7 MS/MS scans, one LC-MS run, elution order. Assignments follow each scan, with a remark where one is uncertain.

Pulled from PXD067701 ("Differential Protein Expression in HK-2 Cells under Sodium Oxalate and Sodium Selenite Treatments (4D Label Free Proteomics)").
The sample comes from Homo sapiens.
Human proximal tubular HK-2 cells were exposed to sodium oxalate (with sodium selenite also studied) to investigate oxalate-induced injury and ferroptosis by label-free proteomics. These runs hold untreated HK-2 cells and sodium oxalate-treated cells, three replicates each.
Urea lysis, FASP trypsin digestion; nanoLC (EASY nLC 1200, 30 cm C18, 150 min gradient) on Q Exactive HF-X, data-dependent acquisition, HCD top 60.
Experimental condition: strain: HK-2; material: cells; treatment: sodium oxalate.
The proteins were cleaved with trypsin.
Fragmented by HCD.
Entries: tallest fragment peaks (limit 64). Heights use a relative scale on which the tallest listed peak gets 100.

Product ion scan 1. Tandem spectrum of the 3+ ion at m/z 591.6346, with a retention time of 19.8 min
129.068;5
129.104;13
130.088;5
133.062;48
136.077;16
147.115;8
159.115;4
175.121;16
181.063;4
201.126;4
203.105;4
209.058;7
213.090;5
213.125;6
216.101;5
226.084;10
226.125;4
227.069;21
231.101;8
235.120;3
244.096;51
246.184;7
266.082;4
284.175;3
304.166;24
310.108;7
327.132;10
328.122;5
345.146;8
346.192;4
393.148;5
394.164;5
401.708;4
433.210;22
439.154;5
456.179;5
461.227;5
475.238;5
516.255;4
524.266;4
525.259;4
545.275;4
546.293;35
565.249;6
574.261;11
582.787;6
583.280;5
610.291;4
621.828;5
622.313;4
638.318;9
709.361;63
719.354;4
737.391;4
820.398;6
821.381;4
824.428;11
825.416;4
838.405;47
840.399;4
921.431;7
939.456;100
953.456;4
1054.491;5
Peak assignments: y_1-H2O = 129.104 | y_1-NH3 = 130.088 | Imm-Y = 136.077 | y_1 = 147.115 | y_2 = 246.184 | b_7-H2O²⁺ = 401.708 | b_8²⁺ = 475.238 | y_4 = 524.266 | y_5 = 638.318 | b_6 = 719.354 | y_6 = 737.391 | b_7 = 820.398 | y_7 = 824.428 | y_8 = 953.456 | y_9 = 1054.491
ID: FPHHSITESVNYDVK - strong
Explained intensity: 14%; From protein: Nuclear pore complex protein Nup133 (NUP133, Q8WUM0); Stretches of unproven order: F1-I6, Y12-D13

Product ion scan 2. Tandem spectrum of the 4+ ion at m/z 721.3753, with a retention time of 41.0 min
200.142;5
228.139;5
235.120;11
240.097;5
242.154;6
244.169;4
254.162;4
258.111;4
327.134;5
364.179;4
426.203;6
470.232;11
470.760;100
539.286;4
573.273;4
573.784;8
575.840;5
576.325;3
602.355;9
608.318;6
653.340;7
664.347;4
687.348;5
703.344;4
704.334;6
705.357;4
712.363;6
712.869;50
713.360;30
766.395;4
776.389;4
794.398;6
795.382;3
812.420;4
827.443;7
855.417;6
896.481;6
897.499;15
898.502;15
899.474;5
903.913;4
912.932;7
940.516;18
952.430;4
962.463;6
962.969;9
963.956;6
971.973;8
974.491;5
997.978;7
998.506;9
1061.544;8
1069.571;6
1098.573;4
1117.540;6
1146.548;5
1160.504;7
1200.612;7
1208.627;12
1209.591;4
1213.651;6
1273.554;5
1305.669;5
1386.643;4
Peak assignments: b_2-H2O = 240.097 | b_2 = 258.111 | b_3-H2O = 327.134 | b_4-H2O = 426.203 | internal PTGVD = 470.232 | y_7²⁺ = 470.760 | b_5-H2O = 539.286 | y_4-NH3 = 573.273 | internal PRPEQ = 608.318 | b_6-NH3 = 653.340 | y_5 = 687.348 | y_12²⁺ = 705.357 | internal PRPEQW = 794.398 | y_7 = 940.516 | b_18-H2O²⁺ = 962.969 | b_18²⁺ = 971.973 | b_20²⁺ = 1098.573
ID: EQSVLLLHAC[Carbamidomethyl]AHNPTGVDPRPEQWK - weak

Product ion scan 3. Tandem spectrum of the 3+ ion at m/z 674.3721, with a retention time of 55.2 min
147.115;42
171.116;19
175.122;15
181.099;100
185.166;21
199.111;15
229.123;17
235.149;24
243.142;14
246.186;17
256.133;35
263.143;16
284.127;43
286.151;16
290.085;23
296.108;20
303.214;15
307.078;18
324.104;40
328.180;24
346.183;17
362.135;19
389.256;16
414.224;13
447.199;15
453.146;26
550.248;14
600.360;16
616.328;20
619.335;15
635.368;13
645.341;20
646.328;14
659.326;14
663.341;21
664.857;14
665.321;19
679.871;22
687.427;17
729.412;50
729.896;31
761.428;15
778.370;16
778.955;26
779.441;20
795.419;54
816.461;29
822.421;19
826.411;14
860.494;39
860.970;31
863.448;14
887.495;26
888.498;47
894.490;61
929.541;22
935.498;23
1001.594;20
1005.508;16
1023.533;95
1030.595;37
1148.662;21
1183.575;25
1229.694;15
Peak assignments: -
ID: no confident match

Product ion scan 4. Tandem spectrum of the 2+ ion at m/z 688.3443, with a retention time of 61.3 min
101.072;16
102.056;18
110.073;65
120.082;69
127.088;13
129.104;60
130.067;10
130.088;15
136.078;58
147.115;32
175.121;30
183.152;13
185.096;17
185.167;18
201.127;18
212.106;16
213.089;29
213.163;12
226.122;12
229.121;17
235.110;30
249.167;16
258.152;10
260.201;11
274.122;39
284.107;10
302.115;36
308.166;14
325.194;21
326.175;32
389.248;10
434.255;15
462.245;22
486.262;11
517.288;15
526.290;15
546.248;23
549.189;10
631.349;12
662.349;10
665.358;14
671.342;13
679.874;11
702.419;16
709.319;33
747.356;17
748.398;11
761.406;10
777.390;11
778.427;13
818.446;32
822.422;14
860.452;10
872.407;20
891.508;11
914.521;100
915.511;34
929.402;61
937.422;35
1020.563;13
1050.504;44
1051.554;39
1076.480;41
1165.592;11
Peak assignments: Imm-E = 102.056 | y_1-H2O = 129.104 | y_1-NH3 = 130.088 | y_1 = 147.115 | a_2 = 185.096 | b_2 = 213.089 | b_3-H2O = 308.166 | b_3 = 326.175 | y_3 = 389.248 | y_6 = 777.390 | y_7 = 937.422 | y_8 = 1050.504
ID: DPILC[Carbamidomethyl]DC[Carbamidomethyl]ILEK - strong
Explained intensity: 21%; From protein: Eukaryotic translation initiation factor 2D (EIF2D, P41214); Stretches of unproven order: D1-P2, D6-I8, L9-E10

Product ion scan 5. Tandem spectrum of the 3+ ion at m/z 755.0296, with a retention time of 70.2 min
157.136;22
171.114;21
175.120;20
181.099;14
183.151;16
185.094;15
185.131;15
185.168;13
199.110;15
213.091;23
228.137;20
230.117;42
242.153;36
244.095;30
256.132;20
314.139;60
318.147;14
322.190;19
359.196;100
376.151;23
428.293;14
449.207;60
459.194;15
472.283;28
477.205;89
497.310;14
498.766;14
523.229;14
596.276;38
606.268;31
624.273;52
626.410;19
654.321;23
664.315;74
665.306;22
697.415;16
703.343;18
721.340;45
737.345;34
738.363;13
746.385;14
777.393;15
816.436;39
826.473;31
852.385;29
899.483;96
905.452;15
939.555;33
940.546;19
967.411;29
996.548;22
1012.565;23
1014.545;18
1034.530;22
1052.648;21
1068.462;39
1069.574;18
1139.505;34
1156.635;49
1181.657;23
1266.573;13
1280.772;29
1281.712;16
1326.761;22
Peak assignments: y_1 = 175.120 | b_2 = 244.095 | y_5 = 664.315 | y_6 = 777.393 | y_7 = 905.452
ID: DQC[Carbamidomethyl]PAVAGYGPIEQLPDYNR - moderate

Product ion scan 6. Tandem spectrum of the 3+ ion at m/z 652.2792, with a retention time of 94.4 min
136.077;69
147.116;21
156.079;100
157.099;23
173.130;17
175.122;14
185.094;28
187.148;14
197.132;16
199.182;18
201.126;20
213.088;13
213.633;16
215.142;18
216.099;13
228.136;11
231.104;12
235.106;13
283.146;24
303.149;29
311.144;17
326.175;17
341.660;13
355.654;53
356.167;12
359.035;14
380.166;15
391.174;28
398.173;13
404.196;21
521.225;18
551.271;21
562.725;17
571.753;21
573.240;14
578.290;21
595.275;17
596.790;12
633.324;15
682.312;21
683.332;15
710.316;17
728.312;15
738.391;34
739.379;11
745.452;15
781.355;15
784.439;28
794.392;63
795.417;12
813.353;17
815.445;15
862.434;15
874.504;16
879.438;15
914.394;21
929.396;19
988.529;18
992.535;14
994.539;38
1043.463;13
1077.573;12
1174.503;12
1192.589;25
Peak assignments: y_1 = 156.079 | a_2 = 157.099 | b_2 = 185.094 | y_2 = 303.149 | y_5²⁺ = 341.660 | b_6²⁺ = 355.654 | internal MFT = 380.166 | b_7²⁺ = 391.174 | y_6-H2O²⁺ = 398.173 | y_3 = 404.196 | y_4 = 551.271 | b_5 = 573.240 | y_5 = 682.312 | y_6 = 813.353 | y_7 = 914.394 | y_15²⁺ = 929.396 | y_9 = 1174.503
ID: PSQMEHAMETMMFTFH - very strong
Explained intensity: 33%; From protein: Protein S100-A10 (S100A10, P60903); Stretches of unproven order: Q3-E5, M8-E9

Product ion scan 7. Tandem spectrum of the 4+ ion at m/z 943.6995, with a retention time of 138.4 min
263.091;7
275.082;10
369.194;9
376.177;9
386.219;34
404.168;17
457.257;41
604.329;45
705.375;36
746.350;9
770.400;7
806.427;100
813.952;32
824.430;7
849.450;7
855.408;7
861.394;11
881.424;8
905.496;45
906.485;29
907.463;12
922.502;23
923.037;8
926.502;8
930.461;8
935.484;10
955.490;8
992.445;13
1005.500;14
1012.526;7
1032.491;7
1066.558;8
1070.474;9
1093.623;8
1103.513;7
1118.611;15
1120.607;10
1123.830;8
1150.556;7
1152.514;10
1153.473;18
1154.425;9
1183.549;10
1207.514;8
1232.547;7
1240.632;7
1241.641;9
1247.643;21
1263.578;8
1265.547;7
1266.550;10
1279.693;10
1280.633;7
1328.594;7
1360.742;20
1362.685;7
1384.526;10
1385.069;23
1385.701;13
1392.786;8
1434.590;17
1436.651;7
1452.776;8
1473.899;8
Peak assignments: a_2 = 263.091 | internal C[Carbamidomethyl]N = 275.082 | y_3-NH3 = 369.194 | a_3 = 376.177 | y_3 = 386.219 | b_3 = 404.168 | y_4 = 457.257 | y_5 = 604.329 | y_6 = 705.375 | y_7 = 806.427 | y_15²⁺ = 849.450 | y_8 = 905.496 | y_17²⁺ = 955.490 | y_18²⁺ = 1012.526 | y_10 = 1118.611 | y_11 = 1247.643 | y_12 = 1360.742
ID: C[Pyro-carbamidomethyl]FIC[Carbamidomethyl]NSQDPYHETLNPDSHLIENVVTTFAPNR - very weak